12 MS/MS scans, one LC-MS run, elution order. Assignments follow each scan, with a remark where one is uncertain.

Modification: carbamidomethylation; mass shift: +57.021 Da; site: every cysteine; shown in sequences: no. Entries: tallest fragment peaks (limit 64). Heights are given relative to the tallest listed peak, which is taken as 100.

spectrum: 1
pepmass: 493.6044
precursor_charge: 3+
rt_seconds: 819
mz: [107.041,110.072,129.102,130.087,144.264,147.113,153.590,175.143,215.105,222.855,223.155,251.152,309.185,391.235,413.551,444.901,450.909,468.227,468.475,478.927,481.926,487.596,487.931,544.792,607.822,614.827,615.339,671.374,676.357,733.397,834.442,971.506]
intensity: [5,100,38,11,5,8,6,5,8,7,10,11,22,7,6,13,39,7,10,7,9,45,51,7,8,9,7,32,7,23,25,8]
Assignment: HIRTHTGERPFK [almost certain, 99%]
Formula: C65H103N23O17; Matched intensity: 69%; Cleavages seen: 7 of 11; Protein match: Zinc finger protein 143 (ZNF143, P52747)
Interpreted peaks:
147.113	y1
391.235	y3
733.397	y6
834.442	y7
971.506	y8
614.827	y10(2+)
671.374	y11(2+)
251.152	b2
544.792	b9(2+)
129.102	y1-H2O
130.087	y1-NH3
223.155	a2
487.596	prec-H2O(3+)
487.931	prec-NH3(3+)
110.072	Imm-H

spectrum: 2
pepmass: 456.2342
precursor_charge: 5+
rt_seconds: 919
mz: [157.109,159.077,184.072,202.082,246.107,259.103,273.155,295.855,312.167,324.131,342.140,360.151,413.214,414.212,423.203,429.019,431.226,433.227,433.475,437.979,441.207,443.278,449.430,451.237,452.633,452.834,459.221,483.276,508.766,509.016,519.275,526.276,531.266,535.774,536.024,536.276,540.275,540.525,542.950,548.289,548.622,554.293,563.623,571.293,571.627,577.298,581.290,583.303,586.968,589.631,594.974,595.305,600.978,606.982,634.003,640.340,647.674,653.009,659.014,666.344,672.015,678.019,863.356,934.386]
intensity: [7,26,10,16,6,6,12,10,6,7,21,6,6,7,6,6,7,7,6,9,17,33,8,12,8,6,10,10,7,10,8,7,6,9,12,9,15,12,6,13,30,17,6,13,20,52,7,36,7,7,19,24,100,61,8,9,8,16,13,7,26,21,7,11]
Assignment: TGSGGVASSSESNRDRRERLR [highly likely, 90%]
Formula: C87H153N37O35; Matched intensity: 36%; Cleavages seen: 8 of 20; Protein match: Splicing factor 3A subunit 2 (SF3A2, Q15428)
Interpreted peaks:
443.278	y6(2+)
295.855	y6(3+)
554.293	y13(3+)
583.303	y14(3+)
606.982	y15(3+)
659.014	y17(3+)
678.019	y18(3+)
159.077	b2
246.107	b3
360.151	b5
459.221	b6
157.109	y1-H2O
342.140	b5-H2O
441.207	b6-H2O
431.226	a6
452.633	prec-H2O(5+)
452.834	prec-NH3(5+)
184.072	internal GSG-H2O
202.082	internal GSG
259.103	internal GSGG

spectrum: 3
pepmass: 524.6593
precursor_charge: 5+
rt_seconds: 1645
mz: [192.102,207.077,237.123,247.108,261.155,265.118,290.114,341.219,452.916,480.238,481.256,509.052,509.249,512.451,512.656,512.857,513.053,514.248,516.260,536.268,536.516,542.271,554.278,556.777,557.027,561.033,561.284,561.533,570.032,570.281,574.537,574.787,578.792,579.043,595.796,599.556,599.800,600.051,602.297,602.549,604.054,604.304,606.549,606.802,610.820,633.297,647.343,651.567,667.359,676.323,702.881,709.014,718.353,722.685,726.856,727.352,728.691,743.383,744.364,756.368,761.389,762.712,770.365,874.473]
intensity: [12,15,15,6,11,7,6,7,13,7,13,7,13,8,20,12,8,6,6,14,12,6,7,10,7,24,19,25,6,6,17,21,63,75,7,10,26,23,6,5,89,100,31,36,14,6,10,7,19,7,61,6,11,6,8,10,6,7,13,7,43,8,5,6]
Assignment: [+43.0058]-YTAVQRNSSEREGHSINTRENK [highly likely, 90%]
Formula: C105H171N39O40; Matched intensity: 11%; Cleavages seen: 6 of 21; Protein match: Ataxin-2 (ATXN2, Q99700)
Interpreted peaks:
261.155	y2
647.343	y5
761.389	y6
874.473	y7
481.256	y8(2+)
207.077	b1
743.383	y6-H2O
744.364	y6-NH3
290.114	b2-H2O

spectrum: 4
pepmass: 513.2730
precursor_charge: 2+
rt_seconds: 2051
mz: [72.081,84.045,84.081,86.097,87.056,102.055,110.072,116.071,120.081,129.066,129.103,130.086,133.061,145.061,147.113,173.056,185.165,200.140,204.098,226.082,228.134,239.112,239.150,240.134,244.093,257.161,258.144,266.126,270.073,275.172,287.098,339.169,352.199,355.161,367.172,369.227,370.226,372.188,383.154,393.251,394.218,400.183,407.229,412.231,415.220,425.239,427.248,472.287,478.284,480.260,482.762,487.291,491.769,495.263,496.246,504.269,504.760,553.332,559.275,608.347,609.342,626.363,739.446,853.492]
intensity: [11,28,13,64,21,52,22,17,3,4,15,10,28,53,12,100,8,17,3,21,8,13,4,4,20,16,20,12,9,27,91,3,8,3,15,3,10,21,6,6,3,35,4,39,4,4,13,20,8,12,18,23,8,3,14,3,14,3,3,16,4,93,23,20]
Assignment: [+43.0058]-ENLLTHQK [more likely than not, 80%] or [+43.0058]-ENLITHQK [less likely, 15%]
Interpreted peaks under the best match:
147.113	y1
275.172	y2
412.231	y3
626.363	y5
739.446	y6
370.226	y6(2+)
853.492	y7
427.248	y7(2+)
173.056	b1
287.098	b2
400.183	b3
129.103	y1-H2O
130.086	y1-NH3
257.161	y2-H2O
258.144	y2-NH3
394.218	y3-H2O
608.347	y5-H2O
609.342	y5-NH3
270.073	b2-NH3
383.154	b3-NH3
496.246	b4-NH3
145.061	a1
372.188	a3
504.269	prec-H2O(2+)
504.760	prec-NH3(2+)
200.140	internal NL-CO
228.134	internal NL
239.112	internal TH
266.126	internal HQ
352.199	internal LTH
367.172	internal THQ
480.260	internal LTHQ
84.045	Imm-E-H2O
84.081	Imm-K-NH3
86.097	Imm-L/I
87.056	Imm-N
102.055	Imm-E
110.072	Imm-H

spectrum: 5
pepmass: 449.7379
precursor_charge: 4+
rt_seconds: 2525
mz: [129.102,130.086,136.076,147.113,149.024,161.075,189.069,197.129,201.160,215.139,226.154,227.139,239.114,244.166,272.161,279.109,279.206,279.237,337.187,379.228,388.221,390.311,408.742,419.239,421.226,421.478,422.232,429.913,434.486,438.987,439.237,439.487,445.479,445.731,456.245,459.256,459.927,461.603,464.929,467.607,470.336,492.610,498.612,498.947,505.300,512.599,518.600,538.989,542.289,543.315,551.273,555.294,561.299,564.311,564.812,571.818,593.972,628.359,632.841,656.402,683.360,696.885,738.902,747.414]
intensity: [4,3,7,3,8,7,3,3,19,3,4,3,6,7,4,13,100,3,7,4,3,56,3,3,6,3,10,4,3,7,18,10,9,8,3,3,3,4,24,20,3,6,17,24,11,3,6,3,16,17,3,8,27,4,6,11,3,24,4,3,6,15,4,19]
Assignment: [+43.0058]-AGMTHIVREVDRPGSK [almost certain, 99%]
Formula: C74H126N26O24S; Matched intensity: 34%; Cleavages seen: 8 of 15; Protein match: Large ribosomal subunit protein uL3 (RPL3, P39023)
Interpreted peaks:
147.113	y1
388.221	y4
571.818	y10(2+)
628.359	y11(2+)
419.239	y11(3+)
696.885	y12(2+)
464.929	y12(3+)
747.414	y13(2+)
498.612	y13(3+)
542.289	y14(3+)
561.299	y15(3+)
421.226	y15(4+)
129.102	y1-H2O
130.086	y1-NH3
738.902	y13-NH3(2+)
445.479	prec-NH3(4+)
421.478	y15(4+) M+1
445.731	prec-NH3(4+) M+1
498.947	y13(3+) M+1

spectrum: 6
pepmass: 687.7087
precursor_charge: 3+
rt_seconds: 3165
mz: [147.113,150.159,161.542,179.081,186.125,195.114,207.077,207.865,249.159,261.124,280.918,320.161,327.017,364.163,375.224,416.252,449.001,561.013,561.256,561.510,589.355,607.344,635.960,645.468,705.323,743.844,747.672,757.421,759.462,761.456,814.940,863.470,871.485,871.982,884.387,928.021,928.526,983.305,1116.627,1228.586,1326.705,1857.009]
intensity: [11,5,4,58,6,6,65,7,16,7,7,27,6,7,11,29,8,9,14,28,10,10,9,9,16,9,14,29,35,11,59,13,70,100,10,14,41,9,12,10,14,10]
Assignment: [+43.0058]-YILDNNGIVSRQTKPATK [highly likely, 90%]
Formula: C89H149N27O29; Matched intensity: 55%; Cleavages seen: 6 of 17; Protein match: Axin-1 (AXIN1, O15169)
Interpreted peaks:
147.113	y1
416.252	y4
757.421	y14(2+)
814.940	y15(2+)
871.485	y16(2+)
928.021	y17(2+)
207.077	b1
320.161	b2
179.081	a1
871.982	y16(2+) M+1

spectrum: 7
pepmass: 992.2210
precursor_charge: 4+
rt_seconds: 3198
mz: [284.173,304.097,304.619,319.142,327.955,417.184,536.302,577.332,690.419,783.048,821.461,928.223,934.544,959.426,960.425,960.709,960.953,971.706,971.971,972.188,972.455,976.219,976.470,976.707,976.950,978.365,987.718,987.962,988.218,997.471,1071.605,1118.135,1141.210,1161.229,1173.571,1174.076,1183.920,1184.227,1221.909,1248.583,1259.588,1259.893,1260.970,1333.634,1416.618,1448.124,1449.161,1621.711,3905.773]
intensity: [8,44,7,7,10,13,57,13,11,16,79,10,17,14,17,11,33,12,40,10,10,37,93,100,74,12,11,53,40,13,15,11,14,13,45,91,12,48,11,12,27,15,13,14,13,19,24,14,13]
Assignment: [+42.0106]-M[+15.9949]NLEQERPFVCSAPGCSQRFPTEDHLMIHRHK [highly likely, 90%]
Formula: C168H261N53O51S4; Matched intensity: 53%; Cleavages seen: 11 of 31; Protein match: Cyclic AMP-responsive element-binding protein 5 (CREB5, Q02930)
Interpreted peaks:
284.173	y2
577.332	y4
690.419	y5
821.461	y6
934.544	y7
1071.605	y8
536.302	y8(2+)
1173.571	y19(2+)
1259.588	y31(3+)
304.097	b2
417.184	b3
959.426	b7
1448.124	b24(2+)
976.219	prec-CH4SO(4+)
987.718	prec-H2O(4+)
987.962	prec-NH3(4+)
976.470	prec-CH4SO(4+) M+1
988.218	prec-NH3(4+) M+1
1174.076	y19(2+) M+1

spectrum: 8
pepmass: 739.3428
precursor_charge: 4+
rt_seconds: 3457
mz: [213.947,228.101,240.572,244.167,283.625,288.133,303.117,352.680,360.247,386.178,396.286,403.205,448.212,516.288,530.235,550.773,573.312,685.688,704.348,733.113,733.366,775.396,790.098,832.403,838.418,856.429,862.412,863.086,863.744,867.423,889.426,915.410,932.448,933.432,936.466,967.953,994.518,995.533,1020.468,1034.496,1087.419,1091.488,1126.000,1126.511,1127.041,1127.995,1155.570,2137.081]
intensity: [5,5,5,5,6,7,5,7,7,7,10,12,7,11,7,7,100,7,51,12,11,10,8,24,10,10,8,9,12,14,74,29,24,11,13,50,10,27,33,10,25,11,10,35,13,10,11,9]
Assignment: GTFPDAREQEIRMGQM[+15.9949]AMGGAMGINNR [about even, 45%] or GTFPDAREQEIRM[+15.9949]GQMAMGGAMGINNR [about even, 45%]
Protein match: Non-POU domain-containing octamer-binding protein (NONO, Q15233)
Interpreted peaks under the best match:
516.288	y4
573.312	y5
704.348	y6
352.680	y6(2+)
775.396	y7
832.403	y8
889.426	y9
1020.468	y10
1091.488	y11
403.205	b4
967.953	b17(2+)
1126.000	b21(2+)
386.178	y3-NH3
288.133	b3-H2O

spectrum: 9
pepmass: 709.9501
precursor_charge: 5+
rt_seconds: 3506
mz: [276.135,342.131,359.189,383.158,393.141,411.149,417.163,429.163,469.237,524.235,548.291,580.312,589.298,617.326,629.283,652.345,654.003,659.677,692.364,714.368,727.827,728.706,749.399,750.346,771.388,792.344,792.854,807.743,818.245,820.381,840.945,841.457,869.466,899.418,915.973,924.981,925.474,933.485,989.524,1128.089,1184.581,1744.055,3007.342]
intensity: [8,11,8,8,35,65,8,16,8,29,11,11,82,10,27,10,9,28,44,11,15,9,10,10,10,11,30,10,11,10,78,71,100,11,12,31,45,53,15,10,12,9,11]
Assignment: [-17.0265]-QETSLSGSQYNINFQQGPSISLHSGLHHRPDK [highly likely, 90%]
Formula: C153H233N47O51; Matched intensity: 54%; Cleavages seen: 11 of 31; Protein match: Cyclin-T2 (CCNT2, O60583)
Interpreted peaks:
359.189	y3
652.345	y5
692.364	y12(2+)
840.945	y15(2+)
869.466	y16(2+)
933.485	y17(2+)
714.368	y19(3+)
1128.089	y20(2+)
342.131	b3
429.163	b4
629.283	b6
771.388	y6-H2O
924.981	y17-NH3(2+)
411.149	b4-H2O
524.235	b5-H2O
276.135	internal FQ
925.474	y17-NH3(2+) M+1

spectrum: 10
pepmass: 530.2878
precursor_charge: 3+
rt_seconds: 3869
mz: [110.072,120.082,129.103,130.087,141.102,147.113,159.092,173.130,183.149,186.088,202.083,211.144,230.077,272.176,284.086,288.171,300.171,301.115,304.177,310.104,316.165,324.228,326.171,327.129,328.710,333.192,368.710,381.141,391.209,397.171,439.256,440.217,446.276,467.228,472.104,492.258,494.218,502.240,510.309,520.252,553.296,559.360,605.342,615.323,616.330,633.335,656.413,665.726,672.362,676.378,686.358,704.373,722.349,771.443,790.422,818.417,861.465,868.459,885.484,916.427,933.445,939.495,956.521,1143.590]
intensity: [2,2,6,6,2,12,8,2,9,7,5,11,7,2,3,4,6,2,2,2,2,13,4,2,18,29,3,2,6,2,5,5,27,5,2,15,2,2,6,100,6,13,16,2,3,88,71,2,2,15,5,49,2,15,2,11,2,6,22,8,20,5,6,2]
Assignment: RFSELANDPILWK [almost certain, 99%]
Formula: C74H113N19O20; Matched intensity: 93%; Cleavages seen: 11 of 12; Protein match: F-box only protein 11 (FBXO11, Q86XK2)
Interpreted peaks:
147.113	y1
333.192	y2
446.276	y3
559.360	y4
656.413	y5
328.710	y5(2+)
771.443	y6
885.484	y7
956.521	y8
304.177	b2
391.209	b3
520.252	b4
633.335	b5
704.373	b6
818.417	b7
933.445	b8
467.228	b8(2+)
1143.590	b10
129.103	y1-H2O
130.087	y1-NH3
316.165	y2-NH3
868.459	y7-NH3
939.495	y8-NH3
502.240	b4-H2O
615.323	b5-H2O
686.358	b6-H2O
492.258	a4
605.342	a5
676.378	a6
790.422	a7
183.149	internal PI-CO
186.088	internal AN
202.083	internal ND-CO
211.144	internal PI
230.077	internal ND
272.176	internal LW-CO
300.171	internal LW
301.115	internal AND
324.228	internal PIL
326.171	internal DPI
327.129	internal NDP
439.256	internal DPIL
440.217	internal NDPI
510.309	internal PILW
120.082	Imm-F
159.092	Imm-W

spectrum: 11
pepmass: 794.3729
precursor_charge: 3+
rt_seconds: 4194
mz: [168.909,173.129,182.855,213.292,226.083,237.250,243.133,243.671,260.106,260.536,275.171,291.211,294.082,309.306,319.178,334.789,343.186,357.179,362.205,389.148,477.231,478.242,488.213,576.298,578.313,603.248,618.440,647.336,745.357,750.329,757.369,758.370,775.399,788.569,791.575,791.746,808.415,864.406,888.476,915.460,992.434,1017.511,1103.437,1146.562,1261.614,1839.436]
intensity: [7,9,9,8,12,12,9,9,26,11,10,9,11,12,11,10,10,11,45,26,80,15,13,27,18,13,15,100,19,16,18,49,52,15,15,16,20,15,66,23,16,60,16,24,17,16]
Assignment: MQEVDFLEQNEELQAVDSQK picked at isotope +1 [highly likely, 90%]
Formula: C100H158N26O39S; Matched intensity: 61%; Cleavages seen: 14 of 19; Protein match: Zinc finger protein 644 (ZNF644, Q9H582)
Interpreted peaks:
275.171	y2
362.205	y3
477.231	y4
576.298	y5
647.336	y6
775.399	y7
888.476	y8
1017.511	y9
1146.562	y10
260.106	b2
389.148	b3
488.213	b4
603.248	b5
992.434	b8
758.370	y7-NH3
243.133	internal LE
357.179	internal QEV

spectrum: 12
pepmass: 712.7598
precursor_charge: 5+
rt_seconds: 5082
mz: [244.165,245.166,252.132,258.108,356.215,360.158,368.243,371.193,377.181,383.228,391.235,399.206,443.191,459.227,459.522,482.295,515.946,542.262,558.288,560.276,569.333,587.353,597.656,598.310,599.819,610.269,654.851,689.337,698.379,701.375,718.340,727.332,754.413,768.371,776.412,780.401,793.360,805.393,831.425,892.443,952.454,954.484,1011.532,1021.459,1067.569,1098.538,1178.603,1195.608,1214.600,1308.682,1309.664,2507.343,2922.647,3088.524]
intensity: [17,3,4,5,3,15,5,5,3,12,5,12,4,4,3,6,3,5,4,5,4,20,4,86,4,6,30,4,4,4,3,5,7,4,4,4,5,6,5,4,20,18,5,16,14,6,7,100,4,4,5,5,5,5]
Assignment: VMEVTFQGEYPATLVSQ[+0.9840]GAEIIPSGTEHPVFPK [about even, 55%] or VMEVTFQGEYPATLVSQGAEIIPSGTEHPVFPK picked at isotope +1 [less likely, 30%]
Protein match: FMR1-interacting protein NUFIP2 (NUFIP2, Q7Z417)
Interpreted peaks under the best match:
244.165	y2
391.235	y3
587.353	y5
1011.532	y9
1098.538	y10
1195.608	y11
598.310	y11(2+)
399.206	y11(3+)
1308.682	y12
654.851	y12(2+)
360.158	b3
459.227	b4
560.276	b5
1021.459	b9
1178.603	y11-NH3
831.425	y16-NH3(2+)
542.262	b5-H2O
689.337	b6-H2O
258.108	internal Q[+0.9840]GA
356.215	internal EII
371.193	internal GAEI
377.181	internal TFQ
383.228	internal PATL
482.295	internal PATLV

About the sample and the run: The sample was obtained from Homo sapiens. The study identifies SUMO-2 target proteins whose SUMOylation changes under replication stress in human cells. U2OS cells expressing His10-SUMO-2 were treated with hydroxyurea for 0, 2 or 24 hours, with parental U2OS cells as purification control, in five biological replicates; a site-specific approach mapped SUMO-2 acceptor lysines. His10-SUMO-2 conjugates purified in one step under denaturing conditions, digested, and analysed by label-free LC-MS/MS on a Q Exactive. Sample conditions: strain: U2OS; extract: His10-SUMO-2 conjugate purification (denaturing). Proteins were subjected to digestion with trypsin. The peptide ions were fragmented by HCD.